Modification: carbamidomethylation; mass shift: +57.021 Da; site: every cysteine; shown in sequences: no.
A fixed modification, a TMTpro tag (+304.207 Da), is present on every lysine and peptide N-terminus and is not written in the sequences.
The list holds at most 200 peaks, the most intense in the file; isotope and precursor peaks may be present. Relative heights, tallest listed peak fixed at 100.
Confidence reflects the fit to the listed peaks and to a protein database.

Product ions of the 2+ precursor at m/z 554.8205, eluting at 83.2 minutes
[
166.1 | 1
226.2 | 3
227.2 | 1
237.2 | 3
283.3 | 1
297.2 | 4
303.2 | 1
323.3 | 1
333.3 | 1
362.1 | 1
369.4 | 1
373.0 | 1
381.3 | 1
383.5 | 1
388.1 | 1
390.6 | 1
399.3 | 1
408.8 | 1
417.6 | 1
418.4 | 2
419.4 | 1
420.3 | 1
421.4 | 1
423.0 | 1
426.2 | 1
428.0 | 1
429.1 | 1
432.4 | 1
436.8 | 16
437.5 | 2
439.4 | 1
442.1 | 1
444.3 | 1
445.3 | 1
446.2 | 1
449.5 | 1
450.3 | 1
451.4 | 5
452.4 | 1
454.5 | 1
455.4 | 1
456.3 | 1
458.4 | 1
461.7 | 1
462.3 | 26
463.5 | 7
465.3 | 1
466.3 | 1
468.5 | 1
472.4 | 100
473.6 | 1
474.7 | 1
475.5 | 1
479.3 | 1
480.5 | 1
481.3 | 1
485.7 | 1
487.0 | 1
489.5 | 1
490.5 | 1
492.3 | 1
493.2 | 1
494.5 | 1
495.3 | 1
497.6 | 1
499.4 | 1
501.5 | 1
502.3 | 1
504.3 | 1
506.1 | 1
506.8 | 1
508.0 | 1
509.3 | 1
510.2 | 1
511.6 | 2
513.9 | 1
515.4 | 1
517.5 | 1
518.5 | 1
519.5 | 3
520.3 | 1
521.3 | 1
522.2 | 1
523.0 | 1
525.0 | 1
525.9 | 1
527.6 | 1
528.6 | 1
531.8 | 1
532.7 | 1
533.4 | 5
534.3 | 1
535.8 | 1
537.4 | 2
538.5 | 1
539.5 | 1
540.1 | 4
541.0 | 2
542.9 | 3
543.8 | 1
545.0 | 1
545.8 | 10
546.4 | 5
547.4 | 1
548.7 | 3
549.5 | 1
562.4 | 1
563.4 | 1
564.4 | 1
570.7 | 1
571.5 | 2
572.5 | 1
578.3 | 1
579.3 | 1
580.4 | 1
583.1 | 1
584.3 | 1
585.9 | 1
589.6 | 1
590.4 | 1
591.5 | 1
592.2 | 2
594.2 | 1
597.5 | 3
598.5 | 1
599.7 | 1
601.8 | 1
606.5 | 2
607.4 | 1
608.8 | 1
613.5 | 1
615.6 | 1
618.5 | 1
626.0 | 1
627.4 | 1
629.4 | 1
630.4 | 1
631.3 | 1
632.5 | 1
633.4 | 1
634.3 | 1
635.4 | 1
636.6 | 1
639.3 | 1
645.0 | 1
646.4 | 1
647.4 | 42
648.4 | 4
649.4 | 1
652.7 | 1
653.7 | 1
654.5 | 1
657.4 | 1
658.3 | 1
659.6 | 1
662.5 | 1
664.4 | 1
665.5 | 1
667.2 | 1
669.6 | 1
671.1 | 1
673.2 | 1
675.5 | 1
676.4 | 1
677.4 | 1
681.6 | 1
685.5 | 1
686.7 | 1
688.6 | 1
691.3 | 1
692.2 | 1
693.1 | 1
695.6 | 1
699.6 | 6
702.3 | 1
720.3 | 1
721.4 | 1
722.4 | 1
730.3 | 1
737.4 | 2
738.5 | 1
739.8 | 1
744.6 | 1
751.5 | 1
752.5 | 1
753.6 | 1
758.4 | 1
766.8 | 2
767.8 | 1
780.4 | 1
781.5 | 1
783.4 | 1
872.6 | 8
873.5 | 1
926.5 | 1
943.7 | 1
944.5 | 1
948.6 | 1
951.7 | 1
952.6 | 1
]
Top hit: LTQPQAF
Est. probability: 98%
Mods: only the fixed ones; Elemental formula: C45[13C]7H82N10[15N]2O14; Calculated monoisotopic mass: 1107.6249 Da; Precursor mass error: +1.4 ppm; Cleavages seen: 3 of 6; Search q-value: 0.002; Source protein: Purine nucleoside phosphorylase (Pnp, P85973); Protein positions: 42-48; Taxon: Rattus norvegicus; Order not shown by the fragments: L1-T2, P4-Q5, A6-F7
Explained peaks:
237.2  y2
462.3  y4
519.5  b2
647.4  b3
872.6  b5
545.8  precursor-H2O^2
648.4  b3+i
873.5  b5+i

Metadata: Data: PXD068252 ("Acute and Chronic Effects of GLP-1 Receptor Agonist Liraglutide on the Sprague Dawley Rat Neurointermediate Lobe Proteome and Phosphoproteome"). This sample is of Rattus norvegicus origin. Trypsin digestion, TMTpro 16-plex labelling, high pH reversed-phase fractionation (20 fractions), optional TiO2/FeNTA phosphopeptide enrichment, nano-LC-MS/MS on Orbitrap Fusion Lumos. Sample conditions: material: neurointermediate lobe of pituitary; strain: Sprague Dawley; fraction: 10. The protein sample was treated with trypsin for digestion. Instrument: Orbitrap Fusion Lumos, CID. Fragment m/z values are accurate only to about 0.5.